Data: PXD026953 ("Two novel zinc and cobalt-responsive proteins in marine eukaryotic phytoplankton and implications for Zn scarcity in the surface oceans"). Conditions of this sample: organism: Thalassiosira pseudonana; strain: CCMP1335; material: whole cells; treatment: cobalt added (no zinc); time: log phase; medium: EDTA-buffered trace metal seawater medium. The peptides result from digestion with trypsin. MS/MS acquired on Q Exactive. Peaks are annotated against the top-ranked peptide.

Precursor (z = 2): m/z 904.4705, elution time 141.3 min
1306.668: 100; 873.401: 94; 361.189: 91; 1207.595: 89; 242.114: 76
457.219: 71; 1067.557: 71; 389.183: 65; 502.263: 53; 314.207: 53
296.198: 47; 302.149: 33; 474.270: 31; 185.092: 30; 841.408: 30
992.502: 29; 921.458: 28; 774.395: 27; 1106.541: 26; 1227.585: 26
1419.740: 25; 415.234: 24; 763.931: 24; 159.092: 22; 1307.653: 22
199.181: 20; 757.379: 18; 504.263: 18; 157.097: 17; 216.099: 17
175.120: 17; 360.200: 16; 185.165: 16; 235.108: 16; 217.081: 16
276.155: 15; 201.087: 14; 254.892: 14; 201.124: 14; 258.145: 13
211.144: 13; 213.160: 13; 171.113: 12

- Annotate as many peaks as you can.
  [(276.155, "y2"), (504.263, "y4"), (774.395, "y7"), (921.458, "y8"), (992.502, "y9"), (1106.541, "y10"), (1207.595, "y11"), (1306.668, "y12"), (1419.740, "y13"), (185.092, "b2"), (242.114, "b3"), (389.183, "b4"), (502.263, "b5"), (258.145, "y2-H2O"), (757.379, "y7-NH3"), (157.097, "a2"), (361.189, "a4"), (474.270, "a5"), (185.165, "int. IV-CO"), (201.124, "int. VT"), (213.160, "int. IV"), (216.099, "int. TN"), (296.198, "int. IVT-H2O"), (302.149, "int. PGF"), (314.207, "int. IVT"), (415.234, "int. PGFI")]

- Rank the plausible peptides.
  SPGFIVTNAFGNVLDEK (99%)